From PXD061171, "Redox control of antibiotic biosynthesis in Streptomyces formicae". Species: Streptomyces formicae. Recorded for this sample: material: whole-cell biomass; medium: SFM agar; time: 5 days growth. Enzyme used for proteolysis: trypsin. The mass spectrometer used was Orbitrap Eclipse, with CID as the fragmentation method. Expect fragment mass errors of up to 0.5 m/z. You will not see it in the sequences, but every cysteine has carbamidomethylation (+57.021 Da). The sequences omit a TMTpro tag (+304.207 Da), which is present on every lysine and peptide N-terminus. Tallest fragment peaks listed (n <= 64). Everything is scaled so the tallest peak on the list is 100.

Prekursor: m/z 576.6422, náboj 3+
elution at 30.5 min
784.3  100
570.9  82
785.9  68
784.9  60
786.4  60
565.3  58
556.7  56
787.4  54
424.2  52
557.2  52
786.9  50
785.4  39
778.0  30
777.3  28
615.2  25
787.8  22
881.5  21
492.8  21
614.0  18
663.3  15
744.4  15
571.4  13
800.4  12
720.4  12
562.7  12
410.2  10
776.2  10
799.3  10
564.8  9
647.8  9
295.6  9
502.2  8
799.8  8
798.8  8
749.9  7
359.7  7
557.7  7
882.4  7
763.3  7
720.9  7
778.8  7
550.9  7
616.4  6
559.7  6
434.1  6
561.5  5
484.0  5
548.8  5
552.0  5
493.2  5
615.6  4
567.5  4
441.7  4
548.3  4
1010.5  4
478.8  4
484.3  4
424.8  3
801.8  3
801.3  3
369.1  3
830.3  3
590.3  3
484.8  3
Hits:
1. ERQEHELVNNR - 0.99
Modifications: only the fixed ones
Chemical formula: C65[13C]7H119N23[15N]2O24
Precursor error: +0.7 ppm
Cleavages seen: 10 of 10
Observed mass: 1726.905 Da
Fragment assignments: 502.2 is y4, 615.2 is y5 +L, 744.4 is y6 +E, 881.5 is y7 +H, 1010.5 is y8 +E, 647.8 is y10 2+ +RQ, 590.3 is b2 +ER, 295.6 is b2 2+, 424.2 is b4 2+ +QE, 492.8 is b5 2+ +H, 557.2 is b6 2+ +E, 614.0 is b7 2+ +L, 663.3 is b8 2+ +V, 720.4 is b9 2+ +N, 777.3 is b10 2+ +N, 570.9 is prec-H2O 3+, 882.4 is y7 iso1